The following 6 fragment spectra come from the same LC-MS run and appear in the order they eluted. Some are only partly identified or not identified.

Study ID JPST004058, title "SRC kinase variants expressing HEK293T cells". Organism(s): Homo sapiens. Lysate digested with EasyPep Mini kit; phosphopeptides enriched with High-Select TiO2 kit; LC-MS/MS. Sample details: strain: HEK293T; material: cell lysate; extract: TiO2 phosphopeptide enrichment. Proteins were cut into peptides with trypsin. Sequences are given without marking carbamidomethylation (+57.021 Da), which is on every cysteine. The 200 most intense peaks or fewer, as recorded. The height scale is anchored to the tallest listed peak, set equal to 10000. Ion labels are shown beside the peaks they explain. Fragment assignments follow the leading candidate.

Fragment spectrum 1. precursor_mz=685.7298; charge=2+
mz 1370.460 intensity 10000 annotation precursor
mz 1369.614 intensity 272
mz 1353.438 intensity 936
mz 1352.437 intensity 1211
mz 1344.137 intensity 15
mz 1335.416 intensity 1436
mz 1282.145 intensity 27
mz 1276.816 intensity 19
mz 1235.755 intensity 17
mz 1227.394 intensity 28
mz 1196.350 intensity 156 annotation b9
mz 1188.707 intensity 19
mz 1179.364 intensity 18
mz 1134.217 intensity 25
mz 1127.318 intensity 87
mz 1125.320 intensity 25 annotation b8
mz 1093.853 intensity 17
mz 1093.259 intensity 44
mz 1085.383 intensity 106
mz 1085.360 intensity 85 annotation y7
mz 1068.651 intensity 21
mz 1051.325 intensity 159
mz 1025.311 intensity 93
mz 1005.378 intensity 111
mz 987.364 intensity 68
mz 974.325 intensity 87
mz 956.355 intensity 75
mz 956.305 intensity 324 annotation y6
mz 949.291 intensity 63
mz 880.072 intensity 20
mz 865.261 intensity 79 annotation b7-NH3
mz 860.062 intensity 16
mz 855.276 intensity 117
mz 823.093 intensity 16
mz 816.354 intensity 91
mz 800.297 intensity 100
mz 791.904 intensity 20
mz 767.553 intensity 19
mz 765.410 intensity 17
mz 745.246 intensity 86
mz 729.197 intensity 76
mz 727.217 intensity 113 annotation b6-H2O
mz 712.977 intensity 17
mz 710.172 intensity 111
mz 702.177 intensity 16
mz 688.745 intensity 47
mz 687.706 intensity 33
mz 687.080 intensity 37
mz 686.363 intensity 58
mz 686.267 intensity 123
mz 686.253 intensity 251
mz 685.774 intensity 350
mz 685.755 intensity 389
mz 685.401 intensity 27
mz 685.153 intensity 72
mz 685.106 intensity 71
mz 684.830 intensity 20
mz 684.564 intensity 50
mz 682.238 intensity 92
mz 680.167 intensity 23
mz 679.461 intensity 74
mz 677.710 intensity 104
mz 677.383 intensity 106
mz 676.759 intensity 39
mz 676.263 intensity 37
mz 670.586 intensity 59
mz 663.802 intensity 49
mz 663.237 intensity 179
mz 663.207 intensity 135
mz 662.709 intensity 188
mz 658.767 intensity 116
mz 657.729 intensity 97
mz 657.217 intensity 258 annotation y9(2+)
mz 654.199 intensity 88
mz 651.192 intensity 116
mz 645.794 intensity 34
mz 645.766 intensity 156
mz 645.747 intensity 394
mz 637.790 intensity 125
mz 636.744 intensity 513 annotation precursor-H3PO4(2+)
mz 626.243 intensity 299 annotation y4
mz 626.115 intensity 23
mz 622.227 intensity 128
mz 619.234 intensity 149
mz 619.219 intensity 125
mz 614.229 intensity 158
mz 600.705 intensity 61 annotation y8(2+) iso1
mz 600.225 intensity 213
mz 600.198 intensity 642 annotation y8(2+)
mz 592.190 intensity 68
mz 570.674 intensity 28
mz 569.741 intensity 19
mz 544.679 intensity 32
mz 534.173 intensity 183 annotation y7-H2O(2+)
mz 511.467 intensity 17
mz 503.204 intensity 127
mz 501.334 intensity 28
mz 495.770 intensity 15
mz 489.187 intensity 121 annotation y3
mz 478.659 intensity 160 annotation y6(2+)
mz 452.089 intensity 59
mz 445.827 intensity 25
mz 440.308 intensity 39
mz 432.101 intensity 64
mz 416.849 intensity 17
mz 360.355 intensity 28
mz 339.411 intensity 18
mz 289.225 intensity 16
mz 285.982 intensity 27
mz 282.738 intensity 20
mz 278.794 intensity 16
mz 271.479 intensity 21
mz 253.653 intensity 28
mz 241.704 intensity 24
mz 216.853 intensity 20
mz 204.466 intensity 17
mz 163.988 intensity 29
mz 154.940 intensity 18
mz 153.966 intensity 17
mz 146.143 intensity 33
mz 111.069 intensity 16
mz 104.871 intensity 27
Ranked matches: {"GNNESY[+79.9663]HY[+79.9663]AR": "moderate", "GNNES[+79.9663]YHY[+79.9663]AR": "very weak"}
The site of the modification is ambiguous.

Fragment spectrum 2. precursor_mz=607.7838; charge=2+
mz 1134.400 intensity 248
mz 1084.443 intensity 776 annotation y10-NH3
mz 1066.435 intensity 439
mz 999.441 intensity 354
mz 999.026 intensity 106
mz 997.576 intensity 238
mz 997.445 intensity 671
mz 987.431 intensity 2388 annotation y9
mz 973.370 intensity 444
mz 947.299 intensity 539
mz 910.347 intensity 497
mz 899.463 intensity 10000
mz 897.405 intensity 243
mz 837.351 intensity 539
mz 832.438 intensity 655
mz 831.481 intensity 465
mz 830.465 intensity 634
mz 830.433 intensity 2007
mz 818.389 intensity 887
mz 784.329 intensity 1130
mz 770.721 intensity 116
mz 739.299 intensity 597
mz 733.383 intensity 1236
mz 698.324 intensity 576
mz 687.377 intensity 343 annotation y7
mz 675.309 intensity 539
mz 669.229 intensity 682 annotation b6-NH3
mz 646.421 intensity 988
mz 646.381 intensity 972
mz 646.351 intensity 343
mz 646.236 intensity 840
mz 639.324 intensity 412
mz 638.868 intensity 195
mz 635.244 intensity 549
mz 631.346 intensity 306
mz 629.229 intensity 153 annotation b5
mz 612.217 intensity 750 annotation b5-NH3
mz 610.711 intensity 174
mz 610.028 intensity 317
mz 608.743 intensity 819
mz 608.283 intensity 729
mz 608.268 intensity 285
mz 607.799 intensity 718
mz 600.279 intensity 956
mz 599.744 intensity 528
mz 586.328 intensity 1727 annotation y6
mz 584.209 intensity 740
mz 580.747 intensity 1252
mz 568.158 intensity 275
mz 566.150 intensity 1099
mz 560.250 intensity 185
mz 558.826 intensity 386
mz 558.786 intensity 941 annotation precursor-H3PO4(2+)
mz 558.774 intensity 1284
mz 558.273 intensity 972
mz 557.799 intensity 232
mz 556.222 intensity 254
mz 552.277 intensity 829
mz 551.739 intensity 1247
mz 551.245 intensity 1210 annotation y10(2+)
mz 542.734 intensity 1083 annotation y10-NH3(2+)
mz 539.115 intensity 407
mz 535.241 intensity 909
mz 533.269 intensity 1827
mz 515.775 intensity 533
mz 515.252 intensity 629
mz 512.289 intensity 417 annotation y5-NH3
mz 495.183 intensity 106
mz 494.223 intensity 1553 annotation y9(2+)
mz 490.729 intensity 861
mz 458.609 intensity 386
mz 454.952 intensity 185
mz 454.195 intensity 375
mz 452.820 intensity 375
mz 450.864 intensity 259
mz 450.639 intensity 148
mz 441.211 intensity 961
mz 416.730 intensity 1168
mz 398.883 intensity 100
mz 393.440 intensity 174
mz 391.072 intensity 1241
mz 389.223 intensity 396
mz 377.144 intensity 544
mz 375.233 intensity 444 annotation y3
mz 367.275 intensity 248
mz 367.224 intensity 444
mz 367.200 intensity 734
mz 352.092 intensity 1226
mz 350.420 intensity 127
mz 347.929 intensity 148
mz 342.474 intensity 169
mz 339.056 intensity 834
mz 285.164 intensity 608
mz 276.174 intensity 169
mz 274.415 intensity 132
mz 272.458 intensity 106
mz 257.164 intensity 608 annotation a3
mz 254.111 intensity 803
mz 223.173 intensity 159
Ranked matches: {"INGY[+79.9663]TGPGTVR": "very strong"}
Mods: phosphorylation on Y4
Precursor error: +3.1 ppm

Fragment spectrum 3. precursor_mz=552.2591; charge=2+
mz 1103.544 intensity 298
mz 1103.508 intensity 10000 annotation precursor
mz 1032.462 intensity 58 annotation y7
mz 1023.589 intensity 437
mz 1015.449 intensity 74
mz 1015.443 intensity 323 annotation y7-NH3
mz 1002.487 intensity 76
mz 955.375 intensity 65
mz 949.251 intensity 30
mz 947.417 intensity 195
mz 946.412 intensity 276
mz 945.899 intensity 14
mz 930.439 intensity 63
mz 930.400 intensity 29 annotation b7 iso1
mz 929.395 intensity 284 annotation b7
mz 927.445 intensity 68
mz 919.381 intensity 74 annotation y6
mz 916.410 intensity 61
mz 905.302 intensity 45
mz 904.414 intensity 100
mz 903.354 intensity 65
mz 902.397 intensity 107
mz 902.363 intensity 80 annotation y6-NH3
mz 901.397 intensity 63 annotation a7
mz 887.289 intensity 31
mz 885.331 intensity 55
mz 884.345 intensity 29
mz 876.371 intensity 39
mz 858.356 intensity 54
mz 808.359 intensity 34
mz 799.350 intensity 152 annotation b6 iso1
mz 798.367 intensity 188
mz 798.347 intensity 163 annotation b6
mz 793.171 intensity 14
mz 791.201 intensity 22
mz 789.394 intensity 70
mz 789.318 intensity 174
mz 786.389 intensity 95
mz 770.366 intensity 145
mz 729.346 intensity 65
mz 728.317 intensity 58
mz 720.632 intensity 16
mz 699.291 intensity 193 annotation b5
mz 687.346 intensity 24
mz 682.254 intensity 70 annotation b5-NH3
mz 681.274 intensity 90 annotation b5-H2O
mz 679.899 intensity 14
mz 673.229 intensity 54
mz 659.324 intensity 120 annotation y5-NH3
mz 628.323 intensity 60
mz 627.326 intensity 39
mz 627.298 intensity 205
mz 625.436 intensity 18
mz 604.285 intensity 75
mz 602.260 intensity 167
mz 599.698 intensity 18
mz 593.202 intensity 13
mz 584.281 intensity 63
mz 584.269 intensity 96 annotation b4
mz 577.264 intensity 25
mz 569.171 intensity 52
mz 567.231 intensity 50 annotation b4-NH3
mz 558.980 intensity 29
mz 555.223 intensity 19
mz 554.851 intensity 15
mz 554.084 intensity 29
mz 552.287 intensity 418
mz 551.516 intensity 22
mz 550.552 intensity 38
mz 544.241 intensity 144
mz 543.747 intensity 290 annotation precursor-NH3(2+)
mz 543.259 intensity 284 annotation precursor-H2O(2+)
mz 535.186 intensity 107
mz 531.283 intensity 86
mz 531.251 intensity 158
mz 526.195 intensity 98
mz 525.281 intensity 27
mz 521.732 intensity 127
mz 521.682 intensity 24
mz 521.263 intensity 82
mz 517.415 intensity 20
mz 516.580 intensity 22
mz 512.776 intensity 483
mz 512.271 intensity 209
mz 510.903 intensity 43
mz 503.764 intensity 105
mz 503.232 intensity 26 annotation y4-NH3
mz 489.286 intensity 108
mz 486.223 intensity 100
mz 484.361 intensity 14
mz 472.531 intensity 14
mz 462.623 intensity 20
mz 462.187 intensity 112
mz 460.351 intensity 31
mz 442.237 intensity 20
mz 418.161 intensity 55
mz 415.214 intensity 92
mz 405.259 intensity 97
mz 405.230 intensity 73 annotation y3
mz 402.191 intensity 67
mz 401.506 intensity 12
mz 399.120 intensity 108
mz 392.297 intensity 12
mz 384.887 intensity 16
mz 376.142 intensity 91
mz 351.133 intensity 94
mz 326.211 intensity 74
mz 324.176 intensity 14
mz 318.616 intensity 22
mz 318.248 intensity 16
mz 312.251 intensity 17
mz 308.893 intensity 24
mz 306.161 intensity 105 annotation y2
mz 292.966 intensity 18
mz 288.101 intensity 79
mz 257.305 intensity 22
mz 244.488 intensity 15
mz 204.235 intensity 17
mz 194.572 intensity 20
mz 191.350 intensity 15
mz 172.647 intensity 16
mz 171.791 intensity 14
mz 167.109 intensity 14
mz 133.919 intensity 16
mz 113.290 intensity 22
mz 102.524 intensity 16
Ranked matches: {"ALY[+79.9663]RDVMR": "strong"}
Mods: phosphorylation on Y3
Precursor error: +3.8 ppm

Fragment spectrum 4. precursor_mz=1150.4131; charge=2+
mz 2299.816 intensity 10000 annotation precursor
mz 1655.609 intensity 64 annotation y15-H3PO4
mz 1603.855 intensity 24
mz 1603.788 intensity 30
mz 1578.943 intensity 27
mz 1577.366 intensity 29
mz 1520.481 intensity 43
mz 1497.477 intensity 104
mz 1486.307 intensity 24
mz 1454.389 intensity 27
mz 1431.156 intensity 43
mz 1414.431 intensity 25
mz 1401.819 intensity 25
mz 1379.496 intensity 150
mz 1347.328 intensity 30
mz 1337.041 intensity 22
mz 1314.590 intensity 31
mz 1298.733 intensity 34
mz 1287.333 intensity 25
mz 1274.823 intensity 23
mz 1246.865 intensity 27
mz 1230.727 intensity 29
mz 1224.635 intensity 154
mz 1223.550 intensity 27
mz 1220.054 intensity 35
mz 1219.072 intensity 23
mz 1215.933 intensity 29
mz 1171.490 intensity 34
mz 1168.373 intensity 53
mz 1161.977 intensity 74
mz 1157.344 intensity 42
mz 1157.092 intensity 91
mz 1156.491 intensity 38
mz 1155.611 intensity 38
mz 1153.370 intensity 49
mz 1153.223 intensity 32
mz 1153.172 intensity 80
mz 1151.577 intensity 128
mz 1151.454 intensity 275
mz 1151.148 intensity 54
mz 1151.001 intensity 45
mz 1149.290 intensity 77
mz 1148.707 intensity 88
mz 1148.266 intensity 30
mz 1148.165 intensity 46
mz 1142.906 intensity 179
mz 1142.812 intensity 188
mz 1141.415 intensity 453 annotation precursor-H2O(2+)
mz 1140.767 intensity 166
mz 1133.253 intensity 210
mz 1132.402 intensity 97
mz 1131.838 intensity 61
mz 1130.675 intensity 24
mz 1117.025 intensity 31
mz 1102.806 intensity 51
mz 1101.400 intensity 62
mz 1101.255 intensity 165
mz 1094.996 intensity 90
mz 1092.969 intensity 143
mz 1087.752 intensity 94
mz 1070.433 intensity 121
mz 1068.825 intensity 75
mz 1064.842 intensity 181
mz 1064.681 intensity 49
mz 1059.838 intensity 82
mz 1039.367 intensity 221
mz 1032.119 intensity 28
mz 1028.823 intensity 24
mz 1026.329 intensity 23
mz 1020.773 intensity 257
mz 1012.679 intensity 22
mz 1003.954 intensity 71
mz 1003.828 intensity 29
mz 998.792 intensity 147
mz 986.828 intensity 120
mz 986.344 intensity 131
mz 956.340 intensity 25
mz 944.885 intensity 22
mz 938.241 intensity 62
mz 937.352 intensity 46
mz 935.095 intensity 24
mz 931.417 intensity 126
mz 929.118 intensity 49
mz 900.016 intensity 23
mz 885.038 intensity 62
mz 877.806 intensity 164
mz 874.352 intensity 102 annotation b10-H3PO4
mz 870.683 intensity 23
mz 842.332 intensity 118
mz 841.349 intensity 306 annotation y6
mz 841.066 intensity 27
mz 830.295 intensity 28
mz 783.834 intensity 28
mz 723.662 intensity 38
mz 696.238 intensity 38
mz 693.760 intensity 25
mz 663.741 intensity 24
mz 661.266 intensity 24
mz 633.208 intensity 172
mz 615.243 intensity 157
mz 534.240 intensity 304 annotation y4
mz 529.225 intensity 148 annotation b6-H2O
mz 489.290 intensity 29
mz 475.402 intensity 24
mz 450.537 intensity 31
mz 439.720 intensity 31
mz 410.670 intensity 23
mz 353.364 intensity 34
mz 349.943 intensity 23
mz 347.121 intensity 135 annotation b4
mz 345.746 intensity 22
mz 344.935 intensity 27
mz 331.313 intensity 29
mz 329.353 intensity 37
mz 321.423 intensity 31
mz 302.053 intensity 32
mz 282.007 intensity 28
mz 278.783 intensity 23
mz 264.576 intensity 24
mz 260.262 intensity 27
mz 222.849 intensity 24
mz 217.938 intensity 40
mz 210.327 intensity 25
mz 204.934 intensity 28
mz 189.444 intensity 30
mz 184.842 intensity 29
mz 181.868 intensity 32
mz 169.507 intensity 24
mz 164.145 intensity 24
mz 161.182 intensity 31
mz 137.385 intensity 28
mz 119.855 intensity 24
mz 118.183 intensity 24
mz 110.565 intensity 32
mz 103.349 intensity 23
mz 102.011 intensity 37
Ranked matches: {"GSDSSLSGNS[+79.9663]DGGEEFCEEEK": "very weak", "GSDSS[+79.9663]LSGNSDGGEEFCEEEK": "very weak", "GSDSSLS[+79.9663]GNSDGGEEFCEEEK": "very weak"}
The site of the modification is ambiguous.

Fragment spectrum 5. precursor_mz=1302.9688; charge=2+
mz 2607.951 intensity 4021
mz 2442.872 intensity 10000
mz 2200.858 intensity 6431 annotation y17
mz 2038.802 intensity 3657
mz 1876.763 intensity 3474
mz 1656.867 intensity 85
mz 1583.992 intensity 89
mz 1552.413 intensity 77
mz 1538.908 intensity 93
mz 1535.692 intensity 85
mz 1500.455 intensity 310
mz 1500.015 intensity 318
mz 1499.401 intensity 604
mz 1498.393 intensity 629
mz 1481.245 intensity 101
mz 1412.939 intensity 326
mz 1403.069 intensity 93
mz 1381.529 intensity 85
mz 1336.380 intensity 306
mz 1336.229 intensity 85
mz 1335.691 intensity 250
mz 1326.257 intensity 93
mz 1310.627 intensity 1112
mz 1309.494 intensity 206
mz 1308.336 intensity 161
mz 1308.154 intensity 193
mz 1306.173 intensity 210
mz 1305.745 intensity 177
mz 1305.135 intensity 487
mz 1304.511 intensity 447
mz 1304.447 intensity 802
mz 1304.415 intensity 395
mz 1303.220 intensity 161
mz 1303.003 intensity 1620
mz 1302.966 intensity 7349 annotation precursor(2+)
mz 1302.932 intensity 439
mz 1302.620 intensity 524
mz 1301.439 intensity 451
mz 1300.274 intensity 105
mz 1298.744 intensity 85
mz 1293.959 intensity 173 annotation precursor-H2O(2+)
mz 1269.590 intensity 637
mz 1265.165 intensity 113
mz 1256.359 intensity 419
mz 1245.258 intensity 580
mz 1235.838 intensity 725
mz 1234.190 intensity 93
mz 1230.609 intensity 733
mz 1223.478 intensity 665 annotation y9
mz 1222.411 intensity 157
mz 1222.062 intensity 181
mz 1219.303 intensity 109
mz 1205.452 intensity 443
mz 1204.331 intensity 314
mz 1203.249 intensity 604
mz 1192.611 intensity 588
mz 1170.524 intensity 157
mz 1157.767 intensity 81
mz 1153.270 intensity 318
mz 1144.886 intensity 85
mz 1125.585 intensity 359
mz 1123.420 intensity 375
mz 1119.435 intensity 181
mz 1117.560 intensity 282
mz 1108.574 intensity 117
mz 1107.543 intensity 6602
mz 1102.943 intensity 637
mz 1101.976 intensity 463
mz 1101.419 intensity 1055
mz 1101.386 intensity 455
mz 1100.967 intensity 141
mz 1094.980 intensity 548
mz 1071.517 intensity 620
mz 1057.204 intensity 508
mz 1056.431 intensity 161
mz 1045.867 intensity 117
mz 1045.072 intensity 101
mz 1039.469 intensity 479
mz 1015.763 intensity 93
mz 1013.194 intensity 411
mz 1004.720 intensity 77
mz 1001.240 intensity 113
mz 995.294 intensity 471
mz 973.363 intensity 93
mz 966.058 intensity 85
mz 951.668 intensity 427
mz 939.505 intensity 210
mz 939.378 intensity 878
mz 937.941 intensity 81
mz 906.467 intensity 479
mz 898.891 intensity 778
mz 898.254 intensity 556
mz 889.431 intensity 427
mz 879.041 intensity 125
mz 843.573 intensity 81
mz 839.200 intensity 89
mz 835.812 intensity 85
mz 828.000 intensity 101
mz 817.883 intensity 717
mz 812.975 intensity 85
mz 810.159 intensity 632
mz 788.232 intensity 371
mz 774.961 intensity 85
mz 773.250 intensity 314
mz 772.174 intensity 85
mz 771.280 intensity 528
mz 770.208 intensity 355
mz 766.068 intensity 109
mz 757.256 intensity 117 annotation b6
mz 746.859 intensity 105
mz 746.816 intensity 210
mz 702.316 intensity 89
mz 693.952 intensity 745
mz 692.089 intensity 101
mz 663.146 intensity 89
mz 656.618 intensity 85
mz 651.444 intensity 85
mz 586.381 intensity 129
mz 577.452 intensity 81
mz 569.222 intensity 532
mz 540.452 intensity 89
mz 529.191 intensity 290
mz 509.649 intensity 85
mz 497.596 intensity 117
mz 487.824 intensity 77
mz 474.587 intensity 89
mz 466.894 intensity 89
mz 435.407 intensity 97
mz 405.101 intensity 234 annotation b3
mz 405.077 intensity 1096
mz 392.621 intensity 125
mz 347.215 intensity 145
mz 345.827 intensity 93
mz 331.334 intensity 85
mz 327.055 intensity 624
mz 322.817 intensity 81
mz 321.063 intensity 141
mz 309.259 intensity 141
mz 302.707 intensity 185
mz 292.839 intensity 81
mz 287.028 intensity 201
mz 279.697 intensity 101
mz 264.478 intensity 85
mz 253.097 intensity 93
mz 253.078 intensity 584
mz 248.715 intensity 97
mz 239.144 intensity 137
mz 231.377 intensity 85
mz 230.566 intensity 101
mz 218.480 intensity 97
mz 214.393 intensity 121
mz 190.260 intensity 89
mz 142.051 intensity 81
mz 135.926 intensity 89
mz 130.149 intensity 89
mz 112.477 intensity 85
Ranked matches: {"ECDHSQTDS[+79.9663]LEDEEIEAFY[+79.9663]K": "weak", "ECDHSQT[+79.9663]DSLEDEEIEAFY[+79.9663]K": "very weak"}
The site of the modification is ambiguous.

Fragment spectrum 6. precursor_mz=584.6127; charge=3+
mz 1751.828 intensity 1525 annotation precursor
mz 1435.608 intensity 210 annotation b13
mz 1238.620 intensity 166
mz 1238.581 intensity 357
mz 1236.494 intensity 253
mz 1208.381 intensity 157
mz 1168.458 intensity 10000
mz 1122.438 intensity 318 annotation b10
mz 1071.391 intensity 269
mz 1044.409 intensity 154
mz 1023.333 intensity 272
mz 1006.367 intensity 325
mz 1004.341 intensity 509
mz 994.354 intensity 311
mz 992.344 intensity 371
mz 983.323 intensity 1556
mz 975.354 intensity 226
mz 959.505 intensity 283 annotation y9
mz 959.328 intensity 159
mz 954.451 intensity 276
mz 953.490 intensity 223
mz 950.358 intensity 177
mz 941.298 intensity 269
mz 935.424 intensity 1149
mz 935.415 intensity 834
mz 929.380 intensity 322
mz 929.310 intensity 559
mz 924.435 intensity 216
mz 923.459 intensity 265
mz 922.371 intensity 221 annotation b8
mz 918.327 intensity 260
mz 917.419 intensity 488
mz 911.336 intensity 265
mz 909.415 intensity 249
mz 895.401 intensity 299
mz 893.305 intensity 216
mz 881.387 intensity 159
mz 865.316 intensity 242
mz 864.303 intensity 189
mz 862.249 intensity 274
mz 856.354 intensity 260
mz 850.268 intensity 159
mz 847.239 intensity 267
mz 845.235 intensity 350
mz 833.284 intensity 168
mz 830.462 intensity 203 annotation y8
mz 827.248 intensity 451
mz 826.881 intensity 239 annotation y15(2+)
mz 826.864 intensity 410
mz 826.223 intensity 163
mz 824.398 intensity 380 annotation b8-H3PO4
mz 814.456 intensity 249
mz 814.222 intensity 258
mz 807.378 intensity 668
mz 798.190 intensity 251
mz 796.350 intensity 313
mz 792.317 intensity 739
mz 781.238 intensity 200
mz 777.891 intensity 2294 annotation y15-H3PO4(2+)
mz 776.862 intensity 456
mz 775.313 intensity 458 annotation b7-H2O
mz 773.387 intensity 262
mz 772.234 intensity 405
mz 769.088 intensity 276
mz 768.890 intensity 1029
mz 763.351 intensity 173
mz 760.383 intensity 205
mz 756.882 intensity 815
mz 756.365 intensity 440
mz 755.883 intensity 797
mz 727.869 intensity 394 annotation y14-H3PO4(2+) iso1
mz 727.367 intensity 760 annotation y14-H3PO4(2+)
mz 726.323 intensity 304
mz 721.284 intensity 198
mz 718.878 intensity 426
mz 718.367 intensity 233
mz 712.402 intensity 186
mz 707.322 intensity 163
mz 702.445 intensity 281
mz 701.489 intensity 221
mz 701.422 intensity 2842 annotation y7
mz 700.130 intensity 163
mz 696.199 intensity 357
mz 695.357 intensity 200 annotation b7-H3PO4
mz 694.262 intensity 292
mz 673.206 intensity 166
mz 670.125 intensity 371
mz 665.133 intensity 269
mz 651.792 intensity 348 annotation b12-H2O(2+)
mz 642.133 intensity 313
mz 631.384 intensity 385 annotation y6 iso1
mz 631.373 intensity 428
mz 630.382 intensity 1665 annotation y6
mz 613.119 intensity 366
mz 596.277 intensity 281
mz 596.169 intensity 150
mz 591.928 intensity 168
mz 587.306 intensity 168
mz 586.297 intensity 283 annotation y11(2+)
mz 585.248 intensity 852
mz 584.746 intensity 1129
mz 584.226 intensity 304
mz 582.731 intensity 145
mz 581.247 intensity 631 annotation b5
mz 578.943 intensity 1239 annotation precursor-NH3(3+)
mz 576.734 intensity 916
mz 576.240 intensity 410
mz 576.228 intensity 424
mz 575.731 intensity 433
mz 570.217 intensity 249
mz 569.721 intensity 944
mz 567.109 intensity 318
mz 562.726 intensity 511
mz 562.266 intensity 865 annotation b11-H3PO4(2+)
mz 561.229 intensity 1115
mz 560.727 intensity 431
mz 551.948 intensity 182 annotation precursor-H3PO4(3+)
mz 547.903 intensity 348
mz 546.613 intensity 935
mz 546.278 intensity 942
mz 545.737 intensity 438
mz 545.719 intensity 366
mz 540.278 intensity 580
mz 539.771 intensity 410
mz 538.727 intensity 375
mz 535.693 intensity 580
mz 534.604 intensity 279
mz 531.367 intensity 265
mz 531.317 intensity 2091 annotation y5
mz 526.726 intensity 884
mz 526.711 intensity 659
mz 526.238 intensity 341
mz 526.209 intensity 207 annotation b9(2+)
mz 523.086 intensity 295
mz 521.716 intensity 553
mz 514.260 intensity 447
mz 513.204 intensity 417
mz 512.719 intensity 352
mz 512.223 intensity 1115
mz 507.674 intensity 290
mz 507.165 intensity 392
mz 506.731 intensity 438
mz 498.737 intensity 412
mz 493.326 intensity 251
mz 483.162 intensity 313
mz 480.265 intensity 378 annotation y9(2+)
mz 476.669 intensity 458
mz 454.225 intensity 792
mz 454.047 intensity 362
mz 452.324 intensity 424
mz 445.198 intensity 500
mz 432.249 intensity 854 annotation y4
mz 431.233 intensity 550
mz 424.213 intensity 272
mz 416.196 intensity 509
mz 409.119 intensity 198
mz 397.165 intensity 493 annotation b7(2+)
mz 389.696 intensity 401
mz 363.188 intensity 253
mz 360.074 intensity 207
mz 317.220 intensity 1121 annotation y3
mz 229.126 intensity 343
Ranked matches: {"VTS[+79.9663]RGPDEEAVVDLGK": "strong", "VT[+79.9663]SRGPDEEAVVDLGK": "very weak"}
The site of the modification is ambiguous.
Mods: phosphorylation on S3
Precursor error: +1.4 ppm